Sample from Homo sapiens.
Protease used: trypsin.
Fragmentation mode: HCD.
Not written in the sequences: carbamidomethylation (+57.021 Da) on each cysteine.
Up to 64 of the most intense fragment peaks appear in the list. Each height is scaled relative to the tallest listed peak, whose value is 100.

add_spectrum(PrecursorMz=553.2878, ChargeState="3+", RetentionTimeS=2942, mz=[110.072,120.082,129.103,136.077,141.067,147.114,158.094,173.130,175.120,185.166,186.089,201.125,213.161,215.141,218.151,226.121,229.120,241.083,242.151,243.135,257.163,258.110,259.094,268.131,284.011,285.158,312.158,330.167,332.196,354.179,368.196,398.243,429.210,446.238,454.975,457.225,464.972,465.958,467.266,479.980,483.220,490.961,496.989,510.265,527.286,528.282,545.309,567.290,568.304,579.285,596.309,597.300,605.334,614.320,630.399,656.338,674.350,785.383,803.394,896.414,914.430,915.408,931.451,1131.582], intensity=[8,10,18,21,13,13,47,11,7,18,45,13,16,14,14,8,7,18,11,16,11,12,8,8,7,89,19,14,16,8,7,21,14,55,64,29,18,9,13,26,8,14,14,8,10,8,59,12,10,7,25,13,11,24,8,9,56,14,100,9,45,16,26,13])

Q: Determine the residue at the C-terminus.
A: It is lysine (K).

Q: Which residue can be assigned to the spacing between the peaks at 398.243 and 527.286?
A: Observed difference: 129.043. Matching residue: glutamate (E). Residue mass: 129.043.

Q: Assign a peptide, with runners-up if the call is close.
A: NAVIESLQEQ(deam)VNNAK (0.99)

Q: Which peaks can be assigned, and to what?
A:
* 803.39 = y7
* 285.16 = b3
* 545.31 = y5
* 674.35 = y6
* 446.24 = y4
* 158.09 = a2
* 914.43 = y8-17
* 186.09 = b2
* 457.23 = y8-18^2
* 931.45 = y8
* 596.31 = b6-18
* 614.32 = b6
* 398.24 = b4
* 312.16 = internal IES-18
* 185.17 = internal VI-28
* 129.10 = y1-18
* 241.08 = internal EQ(deam)-18
* 332.20 = y3
* 213.16 = internal VI
* 243.14 = internal IE
* 330.17 = internal IES
* 785.38 = y7-18
* 429.21 = y4-17
* 215.14 = internal IE-28
* 218.15 = y2
* 201.13 = y2-17
* 1131.58 = y10
* 147.11 = y1
* 258.11 = internal QE
* 242.15 = internal LQ
* 257.16 = a3
* 527.29 = b5
* 259.09 = internal EQ(deam)
* 268.13 = b3-17
* 528.28 = y5-17
* 229.12 = internal Q(deam)V

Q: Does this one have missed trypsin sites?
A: There are none.

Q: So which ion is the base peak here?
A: Identity of m/z 803.394: y7 - the last 7 residues (EQVNNAK), charge 1+.

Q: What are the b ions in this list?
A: b2, b3, b4, b5 and b6.

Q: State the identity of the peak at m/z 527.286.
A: m/z 527.286, ion b5, the first 5 residues (NAVIE), charge 1+.